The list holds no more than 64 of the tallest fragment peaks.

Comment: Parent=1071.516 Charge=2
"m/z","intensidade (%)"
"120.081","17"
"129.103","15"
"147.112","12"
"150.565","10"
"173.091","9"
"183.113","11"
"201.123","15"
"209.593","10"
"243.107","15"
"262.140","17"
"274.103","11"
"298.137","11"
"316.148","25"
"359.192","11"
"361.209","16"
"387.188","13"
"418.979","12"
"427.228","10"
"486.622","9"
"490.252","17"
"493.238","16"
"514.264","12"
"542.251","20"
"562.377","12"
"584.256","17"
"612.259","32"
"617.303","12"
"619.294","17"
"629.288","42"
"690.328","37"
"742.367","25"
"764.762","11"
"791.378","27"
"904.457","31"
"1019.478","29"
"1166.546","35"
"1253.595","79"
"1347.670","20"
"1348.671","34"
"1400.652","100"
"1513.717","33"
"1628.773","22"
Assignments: 147.112 = y1 +K, 262.140 = y2 +D, 361.209 = y3 +V, 490.252 = y4 +E, 619.294 = y5 +E, 690.328 = y6 +A, 791.378 = y7 +T, 904.457 = y8 +L, 1019.478 = y9 +D, 1166.546 = y10 +F, 1253.595 = y11 +S, 1400.652 = y12 +F, 1513.717 = y13 +L, 201.123 = b2 +IS, 316.148 = b3 +D, 387.188 = b4 +A, 629.288 = b6 +QN, 742.367 = b7 +L, 129.103 = y1-18, 183.113 = b2-18, 298.137 = b3-18, 612.259 = b6-17, 359.192 = a4, 173.091 = internal-TA, 243.107 = internal-QN, 274.103 = internal-SDA, 427.228 = internal-AQNL, 120.081 = Imm-F
Best candidate: ISDAQNLFSFDLTAEEVDK, confident
Molecular formula: C94H144N22O35; Monoisotopic mass: 2141.0164 Da; Bonds covered: 16 of 18; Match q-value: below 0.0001; Observed mass: 2141.017 Da; Residues the ladder does not order: I1-S2, Q5-N6

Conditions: Proteins were subjected to digestion with trypsin. Dissociation method: HCD.